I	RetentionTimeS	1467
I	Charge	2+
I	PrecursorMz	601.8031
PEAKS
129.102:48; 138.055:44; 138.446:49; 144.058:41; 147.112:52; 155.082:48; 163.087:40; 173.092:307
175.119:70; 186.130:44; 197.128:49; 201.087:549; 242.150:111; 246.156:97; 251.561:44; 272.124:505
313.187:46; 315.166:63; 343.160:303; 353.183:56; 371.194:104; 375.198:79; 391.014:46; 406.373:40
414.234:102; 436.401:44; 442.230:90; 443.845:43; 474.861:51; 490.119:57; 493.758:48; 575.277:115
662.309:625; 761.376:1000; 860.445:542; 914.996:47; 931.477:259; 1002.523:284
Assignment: AEAAVVSAEEAR
ID confidence: 0.99
Modified residues: none
Formula: C49H83N15O20
Calculated mass: 1201.5939 Da
Error: -1.9 ppm
Intensity explained: 85%
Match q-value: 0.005
Precursor neutral mass: 1201.592 Da
Residues whose order the peaks leave open: A1-E2, A8-E9
Peak assignments: a2 = 173.092, y1 = 175.119, b2 = 201.087, AAV internal = 242.150, y2 = 246.156, b3 = 272.124, a4 = 315.166, b4 = 343.160, EAAV internal = 371.194, y3 = 375.198, a5 = 414.234, b5 = 442.230, y5 = 575.277, y6 = 662.309, y7 = 761.376, y8 = 860.445, y9 = 931.477, y10 = 1002.523

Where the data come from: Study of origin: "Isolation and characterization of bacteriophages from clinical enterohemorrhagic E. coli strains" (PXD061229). Sample conditions: organism: Escherichia phage; strain: phi419; material: CsCl-purified phage particles; shiga toxin gene: stx2a present. The proteins had been digested by trypsin. Spectra were recorded on Orbitrap Fusion Lumos using HCD fragmentation.